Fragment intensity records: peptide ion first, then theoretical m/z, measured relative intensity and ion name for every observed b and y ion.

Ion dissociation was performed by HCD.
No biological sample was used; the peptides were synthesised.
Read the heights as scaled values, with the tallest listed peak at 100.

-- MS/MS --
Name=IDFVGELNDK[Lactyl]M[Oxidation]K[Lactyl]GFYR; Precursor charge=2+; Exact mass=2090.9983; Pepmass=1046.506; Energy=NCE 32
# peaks
pk 175.12 100 y1
pk 229.12 57 b2
pk 338.18 34 y2
pk 376.19 93 b3
pk 475.26 23 b4
pk 485.25 26 y3
pk 532.28 14 b5
pk 542.27 53 y4
pk 602.79 8 y8++
pk 661.32 44 b6
pk 716.35 6 y10++
pk 742.39 11 y5
pk 809.38 1 y12++
pk 877.92 3 b14++
pk 889.42 42 y6
pk 1089.54 1 y7
pk 1204.57 30 y8
pk 1318.61 25 y9
pk 1431.69 22 y10
pk 1550.74 12 b12
pk 1617.76 34 y12

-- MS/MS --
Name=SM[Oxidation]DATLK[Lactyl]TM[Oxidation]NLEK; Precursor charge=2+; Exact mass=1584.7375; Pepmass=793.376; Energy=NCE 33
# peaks
pk 147.11 64 y1
pk 235.07 65 b2
pk 276.16 15 y2
pk 350.10 100 b3
pk 389.24 25 y3
pk 421.14 24 b4
pk 503.28 27 y4
pk 650.32 45 y5
pk 951.48 70 y7
pk 1064.57 37 y8
pk 1165.61 42 y9
pk 1351.68 30 y11

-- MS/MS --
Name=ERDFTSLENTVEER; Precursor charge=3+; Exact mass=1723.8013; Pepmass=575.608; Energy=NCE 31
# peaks
pk 175.12 100 y1
pk 217.11 5 y3++
pk 266.64 1 y4++
pk 286.15 8 b2
pk 304.16 44 y2
pk 325.15 5 b5++
pk 368.67 2 b6++
pk 374.19 4 y6++
pk 401.18 11 b3
pk 425.21 2 b7++
pk 433.20 91 y3
pk 489.73 8 b8++
pk 495.25 6 y8++
pk 532.27 76 y4
pk 548.25 9 b4
pk 597.28 12 b10++
pk 633.32 47 y5
pk 649.29 13 b5
pk 720.34 10 y12++
pk 736.33 85 b6
pk 747.36 86 y6
pk 775.85 9 b13++
pk 798.39 4 y13++
pk 849.41 40 b7
pk 876.41 98 y7
pk 978.45 33 b8
pk 989.49 14 y8
pk 1092.50 4 b9
pk 1177.57 1 y10
pk 1193.54 3 b10

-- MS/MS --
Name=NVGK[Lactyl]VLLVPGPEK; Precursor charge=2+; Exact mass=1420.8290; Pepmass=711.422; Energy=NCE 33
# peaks
pk 147.11 6 y1
pk 214.12 20 b2
pk 271.14 3 b3
pk 276.16 1 y2
pk 373.21 9 y3
pk 430.23 6 y4
pk 471.26 11 b4
pk 476.30 1 y9++
pk 527.28 100 y5
pk 570.32 4 b5
pk 626.35 14 y6
pk 683.41 2 b6
pk 739.43 10 y7
pk 796.49 1 b7
pk 852.52 23 y8
pk 951.59 22 y9
pk 1151.70 2 y10
pk 1208.72 21 y11

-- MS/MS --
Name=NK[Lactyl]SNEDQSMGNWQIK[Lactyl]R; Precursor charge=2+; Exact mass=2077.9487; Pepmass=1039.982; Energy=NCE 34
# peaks
pk 175.12 39 y1
pk 315.17 100 b2
pk 375.24 58 y2
pk 402.20 13 b3
pk 488.32 28 y3
pk 616.38 34 y4
pk 802.46 25 y5
pk 916.50 12 y6
pk 973.52 91 y7
pk 1104.56 33 y8
pk 1191.59 76 y9
pk 1319.65 48 y10
pk 1434.68 44 y11
pk 1563.72 18 y12
pk 1677.76 24 y13
pk 1764.80 40 y14

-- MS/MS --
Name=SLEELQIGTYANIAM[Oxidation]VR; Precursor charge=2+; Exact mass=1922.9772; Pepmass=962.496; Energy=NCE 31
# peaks
pk 175.12 100 y1
pk 201.12 93 b2
pk 330.17 35 b3
pk 459.21 59 b4
pk 556.28 7 y10++
pk 572.29 19 b5
pk 605.34 19 y5
pk 612.82 8 y11++
pk 700.35 35 b6
pk 719.39 16 y6
pk 733.40 5 y13++
pk 790.42 8 y7
pk 813.44 9 b7
pk 953.49 16 y8
pk 1054.54 19 y9
pk 1111.56 68 y10
pk 1224.64 50 y11
pk 1352.70 18 y12
pk 1432.73 9 b13

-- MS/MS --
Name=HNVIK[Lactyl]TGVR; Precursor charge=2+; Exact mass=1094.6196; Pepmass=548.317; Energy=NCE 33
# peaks
pk 175.12 8 y1
pk 252.11 51 b2
pk 274.19 1 y2
pk 316.69 1 y5++
pk 331.21 3 y3
pk 332.69 1 b5++
pk 351.18 14 b3
pk 373.23 1 y6++
pk 411.73 1 b7++
pk 432.26 8 y4
pk 461.26 1 b8++
pk 464.26 5 b4
pk 479.79 1 y8++
pk 632.37 20 y5
pk 664.38 2 b5
pk 745.46 41 y6
pk 765.43 1 b6
pk 822.45 3 b7
pk 844.53 64 y7
pk 921.52 1 b8
pk 958.57 100 y8